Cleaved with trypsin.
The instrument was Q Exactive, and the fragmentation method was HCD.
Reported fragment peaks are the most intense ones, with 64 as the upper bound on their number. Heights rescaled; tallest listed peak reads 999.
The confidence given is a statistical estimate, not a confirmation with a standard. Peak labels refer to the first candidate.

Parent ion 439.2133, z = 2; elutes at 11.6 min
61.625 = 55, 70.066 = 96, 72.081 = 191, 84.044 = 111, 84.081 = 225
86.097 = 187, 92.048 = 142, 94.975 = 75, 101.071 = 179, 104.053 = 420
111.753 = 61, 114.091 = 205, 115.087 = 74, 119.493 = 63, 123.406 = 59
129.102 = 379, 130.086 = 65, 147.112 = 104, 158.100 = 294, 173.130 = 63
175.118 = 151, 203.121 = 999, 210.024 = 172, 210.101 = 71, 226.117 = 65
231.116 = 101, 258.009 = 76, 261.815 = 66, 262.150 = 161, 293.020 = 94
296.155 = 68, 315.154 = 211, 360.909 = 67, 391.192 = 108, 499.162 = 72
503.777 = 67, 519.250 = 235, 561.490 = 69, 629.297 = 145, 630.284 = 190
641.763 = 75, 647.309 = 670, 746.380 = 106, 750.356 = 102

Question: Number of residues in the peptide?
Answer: Its length is 7 residues.

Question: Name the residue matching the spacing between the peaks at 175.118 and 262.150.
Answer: The step is 87.032; serine (S) has residue mass 87.032 and matches it.

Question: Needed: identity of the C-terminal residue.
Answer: Arginine (R)

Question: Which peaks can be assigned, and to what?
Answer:
72.081  imm(V)
84.044  imm(E-H2O)
101.071  imm(Q)
104.053  imm(M)
175.118  y1
203.121  a2
231.116  b2
262.150  y2
315.154  y5-H2O^2+
391.192  y3
519.250  y4
629.297  y5-H2O
630.284  y5-NH3
647.309  y5
746.380  y6

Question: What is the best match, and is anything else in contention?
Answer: MVQQESR
Confidence in the match: 99%